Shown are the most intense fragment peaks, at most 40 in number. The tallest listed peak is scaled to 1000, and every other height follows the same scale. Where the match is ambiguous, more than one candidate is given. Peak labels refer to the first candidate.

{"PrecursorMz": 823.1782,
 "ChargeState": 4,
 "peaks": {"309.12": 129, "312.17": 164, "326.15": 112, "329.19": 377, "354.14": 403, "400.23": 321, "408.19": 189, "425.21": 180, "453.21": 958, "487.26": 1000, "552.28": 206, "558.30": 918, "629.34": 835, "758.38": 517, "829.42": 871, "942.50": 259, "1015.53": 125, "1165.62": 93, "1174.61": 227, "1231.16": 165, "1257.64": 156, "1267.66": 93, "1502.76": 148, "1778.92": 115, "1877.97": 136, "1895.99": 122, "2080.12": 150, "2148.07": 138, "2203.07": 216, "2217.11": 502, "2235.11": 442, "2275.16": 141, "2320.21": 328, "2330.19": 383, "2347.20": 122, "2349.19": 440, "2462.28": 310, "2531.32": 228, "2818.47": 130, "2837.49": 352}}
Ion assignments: {"312.17": "y3-17", "326.15": "a4", "329.19": "y3", "354.14": "b4", "400.23": "y4", "425.21": "a5", "453.21": "b5", "487.26": "y5", "552.28": "b6", "558.30": "y6", "629.34": "y7", "758.38": "y8", "829.42": "y9", "942.50": "y10", "1015.53": "b10", "1174.61": "b22(2+)", "1257.64": "y13", "2148.07": "b20", "2217.11": "b21-18", "2235.11": "b21", "2275.16": "y22", "2330.19": "b22-18", "2837.49": "y27"}
Best match: [Gln->pyro-Glu]-QGANVVVNHLGLEKDQPHLDSLIAEAASAPGR (fairly confident)
Monoisotopic mass: 3288.6851 Da; Mass error: -0.4 ppm; Share of listed intensity explained: 75%; Species: Verticillium dahliae; Measured neutral mass: 3288.684 Da; Residues the ladder does not order: Q1-N4, V7-L10, G11-L19, P30-R32

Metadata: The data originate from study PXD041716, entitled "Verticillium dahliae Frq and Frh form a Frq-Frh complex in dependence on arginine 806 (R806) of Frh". The biological source of the sample is Verticillium dahliae JR2. Sample details: strain: JR2; material: mycelium; medium: simulated xylem medium; time: 2 days; extract: GFP pull-down eluate. Proteins were digested with trypsin. The instrument used was Q Exactive HF. These are deconvoluted peaks, so an ion of higher charge, the precursor included, can appear at its 1+ m/z.